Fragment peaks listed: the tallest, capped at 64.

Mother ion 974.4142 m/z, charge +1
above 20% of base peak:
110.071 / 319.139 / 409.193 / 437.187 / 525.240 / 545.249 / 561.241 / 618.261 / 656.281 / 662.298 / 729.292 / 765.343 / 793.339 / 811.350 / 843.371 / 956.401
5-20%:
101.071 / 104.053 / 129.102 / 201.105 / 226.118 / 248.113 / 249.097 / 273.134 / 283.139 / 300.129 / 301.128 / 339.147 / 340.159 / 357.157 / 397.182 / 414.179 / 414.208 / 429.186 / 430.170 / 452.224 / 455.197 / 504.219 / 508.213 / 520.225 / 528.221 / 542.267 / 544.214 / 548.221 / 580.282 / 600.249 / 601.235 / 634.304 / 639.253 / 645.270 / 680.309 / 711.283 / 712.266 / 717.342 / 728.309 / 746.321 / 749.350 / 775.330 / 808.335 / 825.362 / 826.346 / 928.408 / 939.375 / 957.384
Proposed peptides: {"MPQGGGQHY": "99%"}
Mods: none | Formula: C41H59N13O13S | Monoisotopic mass: 973.4076 Da | Error: -0.7 ppm | Share of listed intensity explained: 65% | Cleavages seen: 8 of 8 | From protein: Protein SSXT (SS18, Q15532) | Position in protein: 217-225 | Measured neutral mass: 973.407 Da
Fragment assignments:
m/z 101.071: Q immonium
m/z 104.053: M immonium
m/z 110.071: H immonium
m/z 201.105: a2
m/z 226.118: int PQ
m/z 283.139: int PQG
m/z 300.129: int QGGG
m/z 301.128: y2-H2O
m/z 319.139: y2
m/z 340.159: int PQGG
m/z 357.157: b3
m/z 397.182: int PQGGG
m/z 414.179: b4
m/z 429.186: y3-H2O
m/z 504.219: y4
m/z 525.240: int PQGGGQ
m/z 528.221: b6
m/z 544.214: y5-NH3
m/z 561.241: y5
m/z 601.235: y6-NH3
m/z 618.261: y6
m/z 639.253: b7-NH3
m/z 656.281: b7
m/z 729.292: y7-NH3
m/z 746.321: y7
m/z 765.343: a8
m/z 775.330: b8-H2O
m/z 793.339: b8
m/z 826.346: y8-NH3
m/z 843.371: y8
m/z 956.401: prec-H2O
m/z 957.384: prec-NH3

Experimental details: Sample details: organism: Homo sapiens infected with Mycobacterium bovis BCG; strain: THP-1; material: macrophage-like cells (PMA-differentiated); treatment: infection with BCG-GFP; extract: HLA class I-bound peptides (W6/32 immunoprecipitation); fraction: pooled odd HPLC fractions. No protease was added before measurement. The spectra were recorded on Orbitrap Fusion Lumos.